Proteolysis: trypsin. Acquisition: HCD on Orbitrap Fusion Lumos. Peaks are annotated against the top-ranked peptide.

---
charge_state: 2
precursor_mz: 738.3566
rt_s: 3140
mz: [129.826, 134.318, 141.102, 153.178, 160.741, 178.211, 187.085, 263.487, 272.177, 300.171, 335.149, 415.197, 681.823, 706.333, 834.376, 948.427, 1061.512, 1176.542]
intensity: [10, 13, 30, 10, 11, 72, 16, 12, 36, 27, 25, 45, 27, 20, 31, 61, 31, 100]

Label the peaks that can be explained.
m/z 335.149: y2 +C[Carbamidomethyl]R
m/z 706.333: y4 +K[GG]E
m/z 834.376: y5 +Q
m/z 948.427: y6 +N
m/z 1061.512: y7 +L
m/z 1176.542: y8 +D
m/z 681.823: y9++ +W
m/z 300.171: b2 +LW
m/z 415.197: b3 +D
m/z 272.177: a2

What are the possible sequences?
LWDLNQK[GG]EC[Carbamidomethyl]R
Reliability: firm
Also possible: -

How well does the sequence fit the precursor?
Using the theoretical m/z of 738.3566, one obtains an error of 0.0 ppm.